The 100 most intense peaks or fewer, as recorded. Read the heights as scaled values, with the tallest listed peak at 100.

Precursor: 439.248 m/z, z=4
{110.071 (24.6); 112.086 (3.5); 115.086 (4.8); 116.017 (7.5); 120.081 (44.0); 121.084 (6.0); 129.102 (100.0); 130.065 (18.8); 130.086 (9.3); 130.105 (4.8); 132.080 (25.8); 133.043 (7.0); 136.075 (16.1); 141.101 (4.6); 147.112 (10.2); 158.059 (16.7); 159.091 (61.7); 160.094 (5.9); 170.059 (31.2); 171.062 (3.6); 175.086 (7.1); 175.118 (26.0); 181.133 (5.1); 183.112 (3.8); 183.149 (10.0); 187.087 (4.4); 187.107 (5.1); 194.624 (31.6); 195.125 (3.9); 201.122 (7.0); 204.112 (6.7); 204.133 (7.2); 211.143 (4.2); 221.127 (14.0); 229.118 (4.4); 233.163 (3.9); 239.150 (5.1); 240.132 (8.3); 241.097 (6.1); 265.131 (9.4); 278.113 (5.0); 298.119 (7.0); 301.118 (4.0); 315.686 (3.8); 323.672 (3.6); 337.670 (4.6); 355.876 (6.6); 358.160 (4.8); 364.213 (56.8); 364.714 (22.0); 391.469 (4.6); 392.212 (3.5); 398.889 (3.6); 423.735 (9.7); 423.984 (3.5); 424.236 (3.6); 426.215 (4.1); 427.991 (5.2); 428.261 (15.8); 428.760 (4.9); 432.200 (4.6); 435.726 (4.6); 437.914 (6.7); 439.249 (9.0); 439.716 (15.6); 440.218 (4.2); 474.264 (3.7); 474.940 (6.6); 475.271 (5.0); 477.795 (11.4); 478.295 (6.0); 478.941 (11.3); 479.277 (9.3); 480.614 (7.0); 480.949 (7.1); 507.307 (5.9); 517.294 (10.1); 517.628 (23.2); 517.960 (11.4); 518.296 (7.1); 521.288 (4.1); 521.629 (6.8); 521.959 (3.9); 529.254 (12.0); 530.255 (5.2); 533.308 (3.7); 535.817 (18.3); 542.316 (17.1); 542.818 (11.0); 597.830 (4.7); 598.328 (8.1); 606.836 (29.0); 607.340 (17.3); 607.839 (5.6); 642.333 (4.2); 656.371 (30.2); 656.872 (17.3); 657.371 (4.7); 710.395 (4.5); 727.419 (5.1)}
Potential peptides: {"WQKVEEVKPLEGRR": 0.99}
Monoisotopic mass: 1752.9635 Da; Matched intensity: 38%; Cleavages seen: 9 of 13
Assigned peaks: 112.086 -> R-NH3 immonium, 130.086 -> y3+++, 159.091 -> W immonium, 160.094 -> W immonium isotope, 175.118 -> y1, 194.624 -> y3++, 195.125 -> y3++ isotope, 298.119 -> b2-NH3, 315.686 -> y5++, 358.160 -> int(VEE), 364.213 -> y6++, 364.714 -> y6++ isotope, 426.215 -> b3-NH3, 428.261 -> y7++, 428.760 -> y7++ isotope, 439.249 -> p++++, 477.795 -> y8++, 478.295 -> y8++ isotope, 480.614 -> y12+++, 480.949 -> y12+++ isotope, 533.308 -> y9-H2O++, 597.830 -> y10-H2O++, 598.328 -> y10-NH3++, 606.836 -> y10++, 607.340 -> y10++ isotope, 607.839 -> y10++ 2nd isotope, 656.371 -> y11++, 656.872 -> y11++ isotope, 657.371 -> y11++ 2nd isotope, 710.395 -> y6-NH3, 727.419 -> y6

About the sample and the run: Organism of origin: Homo sapiens. Sample details: material: urine; clinical group: healthy; extract: protein fraction (ultrafiltration retentate, digested); fraction: fraction 7-9; method: LC-MS/MS, Q Exactive. MS/MS fragmentation: HCD.